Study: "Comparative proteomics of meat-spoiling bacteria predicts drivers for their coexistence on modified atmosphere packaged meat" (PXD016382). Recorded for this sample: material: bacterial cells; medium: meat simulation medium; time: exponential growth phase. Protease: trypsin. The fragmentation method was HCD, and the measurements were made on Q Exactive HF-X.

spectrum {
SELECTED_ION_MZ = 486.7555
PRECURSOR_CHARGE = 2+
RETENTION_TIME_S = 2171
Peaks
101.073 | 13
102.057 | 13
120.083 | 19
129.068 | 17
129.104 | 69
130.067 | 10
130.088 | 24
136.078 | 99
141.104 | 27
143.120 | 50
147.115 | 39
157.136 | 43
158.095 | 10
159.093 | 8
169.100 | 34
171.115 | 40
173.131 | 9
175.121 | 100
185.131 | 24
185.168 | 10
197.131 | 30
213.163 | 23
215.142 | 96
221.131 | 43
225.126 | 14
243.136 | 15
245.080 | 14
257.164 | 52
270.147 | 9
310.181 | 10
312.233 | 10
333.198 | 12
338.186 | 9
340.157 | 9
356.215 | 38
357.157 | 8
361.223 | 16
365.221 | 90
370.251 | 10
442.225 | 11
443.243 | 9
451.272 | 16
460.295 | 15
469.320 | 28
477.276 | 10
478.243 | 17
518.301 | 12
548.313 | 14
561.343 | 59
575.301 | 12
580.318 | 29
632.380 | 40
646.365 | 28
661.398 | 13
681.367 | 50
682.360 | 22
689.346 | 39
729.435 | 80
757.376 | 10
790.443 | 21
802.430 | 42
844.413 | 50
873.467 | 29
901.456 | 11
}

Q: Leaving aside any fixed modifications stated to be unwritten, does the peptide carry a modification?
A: No.

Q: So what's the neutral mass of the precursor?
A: The neutral mass is 971.496 Da, from (m/z − 1.00728) × 2.

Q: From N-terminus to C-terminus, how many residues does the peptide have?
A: It has 7 residues.

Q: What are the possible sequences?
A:
1) KSFNWYK (confidence 95%)

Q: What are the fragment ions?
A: 120.083 [imm F]; 130.088 [y1-NH3]; 136.078 [imm Y]; 147.115 [y1]; 159.093 [imm W]; 310.181 [y2]; 478.243 [precursor-NH3++]; 757.376 [y5]; 844.413 [y6]

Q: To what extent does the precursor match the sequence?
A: Calculation gives m/z 486.7505, hence an error of +10.2 ppm.

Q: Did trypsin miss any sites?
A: After K1; 1 in total.